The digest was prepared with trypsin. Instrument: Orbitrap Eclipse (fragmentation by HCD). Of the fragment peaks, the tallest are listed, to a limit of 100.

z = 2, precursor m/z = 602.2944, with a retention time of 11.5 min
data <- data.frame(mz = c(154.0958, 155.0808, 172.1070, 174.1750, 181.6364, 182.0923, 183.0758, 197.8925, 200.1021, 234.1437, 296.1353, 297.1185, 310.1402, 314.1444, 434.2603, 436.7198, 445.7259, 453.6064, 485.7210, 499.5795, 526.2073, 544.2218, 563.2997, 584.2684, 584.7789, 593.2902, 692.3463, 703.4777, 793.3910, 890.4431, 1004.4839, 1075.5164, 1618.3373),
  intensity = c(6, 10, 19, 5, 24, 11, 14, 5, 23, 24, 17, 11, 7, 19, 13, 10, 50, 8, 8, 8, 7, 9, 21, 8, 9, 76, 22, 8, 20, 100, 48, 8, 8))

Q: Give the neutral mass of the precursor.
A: It is 1202.574 Da, since (m/z − 1.00728) × 2 gives that value.

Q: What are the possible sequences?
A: QANPTEESISK
Estimated confidence: 0.99

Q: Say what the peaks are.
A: 890.4431 [y8]; 593.2902 [parent-18^2+]; 445.7259 [y8^2+]; 1004.4839 [y9]; 234.1437 [y2]; 200.1021 [b2]; 692.3463 [y6]; 563.2997 [y5]; 793.3910 [y7]; 172.1070 [a2]; 314.1444 [b3]; 296.1353 [b3-18]; 183.0758 [b2-17]; 434.2603 [y4]; 182.0923 [b2-18]; 297.1185 [b3-17]; 436.7198 [y8-18^2+]; 544.2218 [int(PTEES)]; 1075.5164 [y10]

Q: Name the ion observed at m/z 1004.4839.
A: For m/z 1004.4839, the assignment is y9: the last 9 residues (NPTEESISK), charge 1+.

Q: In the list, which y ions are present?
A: y2, y4, y5, y6, y7, y8, y9 and y10.